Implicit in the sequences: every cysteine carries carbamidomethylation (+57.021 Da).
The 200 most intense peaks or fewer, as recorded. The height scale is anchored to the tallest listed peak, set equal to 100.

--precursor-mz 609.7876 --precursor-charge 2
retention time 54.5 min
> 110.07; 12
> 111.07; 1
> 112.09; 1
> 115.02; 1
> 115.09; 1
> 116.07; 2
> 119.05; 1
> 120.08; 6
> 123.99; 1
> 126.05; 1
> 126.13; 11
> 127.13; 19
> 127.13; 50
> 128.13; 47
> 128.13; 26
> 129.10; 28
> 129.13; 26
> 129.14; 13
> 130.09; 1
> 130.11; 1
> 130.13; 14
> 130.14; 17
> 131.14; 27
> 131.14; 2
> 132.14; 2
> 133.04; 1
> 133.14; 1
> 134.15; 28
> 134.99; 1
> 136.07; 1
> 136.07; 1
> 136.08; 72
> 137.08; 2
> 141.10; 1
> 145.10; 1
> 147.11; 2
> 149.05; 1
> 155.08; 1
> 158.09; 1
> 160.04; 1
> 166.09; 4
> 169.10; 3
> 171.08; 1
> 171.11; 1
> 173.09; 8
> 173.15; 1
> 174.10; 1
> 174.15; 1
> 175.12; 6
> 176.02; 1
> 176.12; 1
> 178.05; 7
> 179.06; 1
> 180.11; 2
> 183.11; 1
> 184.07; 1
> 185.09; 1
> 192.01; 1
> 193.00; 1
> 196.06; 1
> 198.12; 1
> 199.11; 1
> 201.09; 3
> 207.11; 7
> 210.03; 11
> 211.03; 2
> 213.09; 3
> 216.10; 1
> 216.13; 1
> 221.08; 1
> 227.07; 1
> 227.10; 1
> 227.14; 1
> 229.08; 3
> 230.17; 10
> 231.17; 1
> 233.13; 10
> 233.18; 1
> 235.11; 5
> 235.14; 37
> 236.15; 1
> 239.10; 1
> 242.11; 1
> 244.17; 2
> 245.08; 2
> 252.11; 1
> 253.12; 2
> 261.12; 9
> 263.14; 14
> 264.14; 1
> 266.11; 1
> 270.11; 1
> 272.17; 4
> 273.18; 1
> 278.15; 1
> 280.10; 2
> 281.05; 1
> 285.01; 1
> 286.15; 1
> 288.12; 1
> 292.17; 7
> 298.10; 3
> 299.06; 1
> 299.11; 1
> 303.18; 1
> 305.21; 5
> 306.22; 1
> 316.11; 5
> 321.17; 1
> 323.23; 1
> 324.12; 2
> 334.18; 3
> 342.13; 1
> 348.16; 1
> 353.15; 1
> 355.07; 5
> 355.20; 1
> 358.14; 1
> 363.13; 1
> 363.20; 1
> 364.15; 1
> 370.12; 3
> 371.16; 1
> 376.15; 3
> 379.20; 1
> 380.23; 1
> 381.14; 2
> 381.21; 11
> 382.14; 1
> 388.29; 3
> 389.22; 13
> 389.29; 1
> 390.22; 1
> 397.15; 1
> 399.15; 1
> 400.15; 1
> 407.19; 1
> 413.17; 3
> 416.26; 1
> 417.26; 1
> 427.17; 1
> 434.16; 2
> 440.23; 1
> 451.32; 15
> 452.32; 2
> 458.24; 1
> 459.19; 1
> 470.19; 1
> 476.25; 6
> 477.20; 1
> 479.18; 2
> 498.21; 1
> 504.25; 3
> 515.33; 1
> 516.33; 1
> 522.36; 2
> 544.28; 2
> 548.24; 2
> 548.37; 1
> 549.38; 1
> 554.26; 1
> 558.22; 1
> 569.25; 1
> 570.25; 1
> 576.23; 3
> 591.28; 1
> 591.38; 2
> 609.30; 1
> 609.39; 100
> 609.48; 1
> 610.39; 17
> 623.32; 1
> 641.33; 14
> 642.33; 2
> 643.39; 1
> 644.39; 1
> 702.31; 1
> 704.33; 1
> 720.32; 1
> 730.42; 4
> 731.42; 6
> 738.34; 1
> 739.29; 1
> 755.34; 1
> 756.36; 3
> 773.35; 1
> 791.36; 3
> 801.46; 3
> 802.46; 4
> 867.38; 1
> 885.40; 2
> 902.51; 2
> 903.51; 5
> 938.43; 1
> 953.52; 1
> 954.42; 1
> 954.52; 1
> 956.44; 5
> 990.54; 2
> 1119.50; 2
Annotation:
imm. F: 120.08
imm. Y: 136.08
imm. Y M+1: 137.08
y1: 166.09
y2-H2O: 235.11
a2: 235.14
a2 M+1: 236.15
y2: 253.12
b2: 263.14
b2 M+1: 264.14
int. AED-H2O: 298.10
int. AED-H2O M+1: 299.11
int. AED: 316.11
y5^2+: 321.17
int. EDP-H2O: 324.12
b3: 334.18
int. EDP: 342.13
y3-H2O: 363.20
int. YAE: 364.15
int. DPY: 376.15
int. YKS: 379.20
y3: 381.21
int. PYK: 389.22
int. PYK M+1: 390.22
int. AEDP: 413.17
int. PYKS: 476.25
int. YAED: 479.18
int. DPYK: 504.25
y4: 544.28
y5-H2O: 623.32
y5: 641.33
y5 M+1: 642.33
y6-H2O: 738.34
y6: 756.36
y7-H2O: 867.38
y7: 885.40
y8-H2O: 938.43
y8: 956.44
y9: 1119.50
Possible identities: {"VYAEDPYKSF": 0.99}
Formula: C58H79N11O18
Calculated mass: 1217.5605 Da
Mass error: +0.2 ppm
Backbone bonds with an ion: 9 of 9
Species: Mus musculus
Precursor neutral mass: 1217.561 Da
Termini: one end was not made by the enzyme
Residues the ladder does not order: none

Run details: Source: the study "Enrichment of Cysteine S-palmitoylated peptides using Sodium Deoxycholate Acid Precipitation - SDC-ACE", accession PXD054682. Organisms in this study: Acyrthosiphon pisum and Mus musculus. Recorded for this sample: material: tissue membrane protein fraction (pooled TMT mix of six tissues); tmt channels: kidney, heart, brain, liver, brown adipose tissue, white adipose tissue (2 replicates each), tissue mixture; extract: SDC-ACE enriched de-palmitoylated peptides; method: TMTpro labelling, high pH RP fractionation, Orbitrap Exploris 480, HCD; fraction: high pH fraction 03. Protein digestion was performed with trypsin. Ion dissociation was performed by HCD.